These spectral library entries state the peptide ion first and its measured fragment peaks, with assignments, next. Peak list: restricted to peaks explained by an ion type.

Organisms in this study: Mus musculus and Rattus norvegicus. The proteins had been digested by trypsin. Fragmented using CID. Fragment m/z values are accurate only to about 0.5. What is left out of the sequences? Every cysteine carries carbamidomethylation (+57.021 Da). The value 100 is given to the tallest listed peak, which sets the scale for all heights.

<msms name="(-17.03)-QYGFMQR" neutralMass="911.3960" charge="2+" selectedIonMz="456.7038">
<mz_values>175.06 247.09 275.05 286.12 303.16 319.59 332.08 416.23 417.19 434.22 479.18 581.24 610.26 638.32 738.23</mz_values>
<intensity_values>11 6 9 4 36 5 4 3 15 100 57 6 19 7 6</intensity_values>
<label>"y1" "a2" "b2" "y2-NH3" "y2" "y5 2+" "b3" "y3-H2O" "y3-NH3" "y3" "b4" "y4" "b5" "y5" "b6"</label>
</msms>
Certainty: 99%